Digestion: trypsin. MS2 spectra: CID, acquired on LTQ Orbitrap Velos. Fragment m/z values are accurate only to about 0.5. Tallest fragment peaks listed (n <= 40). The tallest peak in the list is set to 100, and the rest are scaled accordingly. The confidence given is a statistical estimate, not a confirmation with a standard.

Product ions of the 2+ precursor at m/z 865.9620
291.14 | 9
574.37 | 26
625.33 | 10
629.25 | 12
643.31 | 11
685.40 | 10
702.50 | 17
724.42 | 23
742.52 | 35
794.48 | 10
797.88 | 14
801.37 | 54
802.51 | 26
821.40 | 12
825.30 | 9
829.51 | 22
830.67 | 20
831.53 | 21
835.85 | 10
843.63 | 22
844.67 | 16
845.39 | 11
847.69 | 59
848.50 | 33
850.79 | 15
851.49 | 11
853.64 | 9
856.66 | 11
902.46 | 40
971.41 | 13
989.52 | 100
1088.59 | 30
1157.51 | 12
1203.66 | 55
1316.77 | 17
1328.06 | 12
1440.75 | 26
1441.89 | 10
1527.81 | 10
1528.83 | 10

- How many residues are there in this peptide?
  17 residues in total.

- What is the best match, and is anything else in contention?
  ATEIIDVSAEQGLLSGK
Probability: 0.99

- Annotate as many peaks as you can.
  y3 at 291.14, y6 at 574.37, b6-H2O at 625.33, b6 at 643.31, y7-NH3 at 685.40, y7 at 702.50, b7-H2O at 724.42, b7 at 742.52, b8 at 829.51, y8 at 831.53, y9 at 902.46, y10 at 989.52, y11 at 1088.59, b11 at 1157.51, y12 at 1203.66, y13 at 1316.77, b14 at 1440.75, b14 M+1 at 1441.89, b15 at 1527.81, b15 M+1 at 1528.83

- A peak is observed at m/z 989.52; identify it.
  For m/z 989.52, the assignment is y10: the last 10 residues (SAEQGLLSGK), charge 1+.